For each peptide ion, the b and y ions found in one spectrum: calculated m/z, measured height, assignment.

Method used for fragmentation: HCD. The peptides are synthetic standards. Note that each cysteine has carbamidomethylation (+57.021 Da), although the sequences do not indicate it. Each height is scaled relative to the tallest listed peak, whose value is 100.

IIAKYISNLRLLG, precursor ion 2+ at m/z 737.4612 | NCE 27
227.175	37	b2
298.213	17	b3
426.307	17	b4
458.309	7	y4
586.861	18	b10²⁺
588.859	41	y10²⁺
589.371	43	b5
624.377	80	y11²⁺
643.403	15	b11²⁺
680.919	18	y12²⁺
685.436	11	y6
699.945	38	b12²⁺
702.455	21	b6
772.468	56	y7
885.552	60	y8
1048.615	100	y9
1176.710	14	y10
1247.747	33	y11
1360.831	2	y12

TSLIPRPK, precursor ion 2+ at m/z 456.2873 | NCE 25
147.113	1	y1
189.087	13	b2
244.166	1	y2
249.163	1	y4²⁺
302.171	30	b3
305.705	1	y5²⁺
362.247	5	y6²⁺
383.235	1	b7²⁺
400.267	1	y3
405.763	7	y7²⁺
415.255	8	b4
497.319	100	y4
512.308	1	b5
610.404	21	y5
668.409	1	b6
723.488	22	y6
810.520	3	y7

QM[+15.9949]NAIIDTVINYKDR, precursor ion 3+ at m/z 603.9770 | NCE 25
175.119	5	y1
276.101	5	b2
348.177	5	y5²⁺
404.719	8	y6²⁺
418.241	4	y3
454.253	3	y7²⁺
461.181	1	b4
504.777	13	y8²⁺
562.291	26	y9²⁺
574.265	5	b5
581.304	6	y4
618.833	100	y10²⁺
675.375	75	y11²⁺
695.347	17	y5
710.893	17	y12²⁺
767.915	39	y13²⁺
802.376	3	b7
808.431	21	y6
818.406	1	b14²⁺
841.433	3	y14²⁺
903.424	2	b8
907.500	4	y7
1002.492	2	b9
1008.547	3	y8
1123.574	6	y9
1236.658	1	y10

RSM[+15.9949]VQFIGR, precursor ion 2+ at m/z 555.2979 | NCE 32
175.119	100	y1
232.140	15	y2
244.140	7	b2
309.655	18	b5²⁺
345.224	10	y3
383.189	7	b6²⁺
391.176	4	b3
439.731	2	b7²⁺
490.244	10	b4
492.293	16	y4
618.303	28	b5
620.352	18	y5
719.420	18	y6
765.371	31	b6
866.455	2	y7
878.455	14	b7
935.477	14	b8
953.487	18	y8

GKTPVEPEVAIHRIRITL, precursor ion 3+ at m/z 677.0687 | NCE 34
132.102	14	y1
186.124	39	b2
233.150	2	y2
242.150	9	b5²⁺
287.171	19	b3
596.388	7	y10²⁺
709.436	62	y12²⁺
773.957	24	y13²⁺
823.491	16	y14²⁺
872.017	100	y15²⁺
922.541	17	y16²⁺
1417.864	3	y12

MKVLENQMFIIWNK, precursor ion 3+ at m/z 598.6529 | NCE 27
147.113	5	y1
260.143	8	b2
261.156	26	y2
280.663	4	y4²⁺
337.205	3	y5²⁺
358.194	5	b6²⁺
359.211	5	b3
410.739	4	y6²⁺
422.223	25	b7²⁺
447.235	58	y3
472.295	7	b4
476.260	2	y7²⁺
487.744	5	b8²⁺
560.319	71	y4
601.338	10	b5
617.820	2	b10²⁺
673.403	64	y5
820.472	100	y6
831.955	5	y13²⁺
843.439	44	b7
951.512	30	y7
974.480	30	b8
1121.548	16	b9
1234.632	8	b10

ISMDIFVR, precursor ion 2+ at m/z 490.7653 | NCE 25
175.119	6	y1
201.123	37	b2
274.187	3	y2
332.164	1	b3
390.707	8	y6²⁺
421.256	16	y3
434.223	2	y7²⁺
447.191	7	b4
534.340	19	y4
560.275	1	b5
649.367	40	y5
707.343	1	b6
780.407	78	y6
867.439	100	y7

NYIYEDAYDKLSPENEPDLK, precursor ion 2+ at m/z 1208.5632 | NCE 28
147.113	8	y1
260.197	72	y2
278.114	54	b2
391.198	76	b3
472.277	100	y4
554.261	15	b4
601.319	11	y5
683.304	12	b5
715.362	17	y6
798.330	14	b6
809.902	11	y14²⁺
844.405	3	y7
867.415	7	y15²⁺
869.368	18	b7
931.936	11	y16²⁺
941.457	98	y8
972.929	3	b16²⁺
1013.468	43	y17²⁺
1028.490	78	y9
1032.431	13	b8
1070.010	29	y18²⁺
1078.968	4	b18²⁺
1135.510	4	b19²⁺
1141.573	27	y10
1147.458	15	b9
1151.542	8	y19²⁺
1269.668	31	y11
1275.553	10	b10
1384.695	25	y12
1388.637	28	b11
1475.669	38	b12
1547.759	13	y13
1618.796	12	y14
1733.823	3	y15
1862.865	3	y16